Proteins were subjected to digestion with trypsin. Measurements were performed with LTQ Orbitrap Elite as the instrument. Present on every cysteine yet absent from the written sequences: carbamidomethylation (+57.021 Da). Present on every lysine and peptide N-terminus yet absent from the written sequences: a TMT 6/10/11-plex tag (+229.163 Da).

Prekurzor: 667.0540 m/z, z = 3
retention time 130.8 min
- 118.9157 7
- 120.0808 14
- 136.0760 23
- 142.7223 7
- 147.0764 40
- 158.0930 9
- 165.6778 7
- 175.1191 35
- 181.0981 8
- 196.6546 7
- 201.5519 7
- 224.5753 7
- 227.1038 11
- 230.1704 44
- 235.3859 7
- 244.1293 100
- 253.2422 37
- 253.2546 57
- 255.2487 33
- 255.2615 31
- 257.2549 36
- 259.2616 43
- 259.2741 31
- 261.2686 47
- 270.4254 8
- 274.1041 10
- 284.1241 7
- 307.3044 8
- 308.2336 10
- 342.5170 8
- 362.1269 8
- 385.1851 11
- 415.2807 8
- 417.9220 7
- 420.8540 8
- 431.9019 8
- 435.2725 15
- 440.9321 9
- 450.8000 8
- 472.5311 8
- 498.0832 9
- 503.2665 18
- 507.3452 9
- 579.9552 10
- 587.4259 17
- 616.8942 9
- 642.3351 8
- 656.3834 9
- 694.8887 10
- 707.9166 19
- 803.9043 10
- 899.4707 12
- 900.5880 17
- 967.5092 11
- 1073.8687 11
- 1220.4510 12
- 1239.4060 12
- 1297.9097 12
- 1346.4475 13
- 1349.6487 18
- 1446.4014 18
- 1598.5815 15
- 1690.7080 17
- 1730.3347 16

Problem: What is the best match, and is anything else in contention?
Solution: KLEALQTGDLEVPQ (confidence 99%)

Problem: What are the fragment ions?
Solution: {"y1": 147.0764, "y2": 244.1293, "b1": 587.4259, "b3²⁺": 415.2807, "b4": 900.5880, "b4²⁺": 450.8000, "b5²⁺": 507.3452, "b9²⁺": 707.9166, "y2-NH3": 227.1038, "int TGD": 274.1041, "cleaved tag": 230.1704}

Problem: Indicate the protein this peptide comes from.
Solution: Uncharacterized protein (MGAL_10B050023, A0A8B6FTQ7), residues 56 to 69.

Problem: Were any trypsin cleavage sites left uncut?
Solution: 1 left uncut: after K1.

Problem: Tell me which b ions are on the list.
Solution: b1, b3, b4, b5 and b9.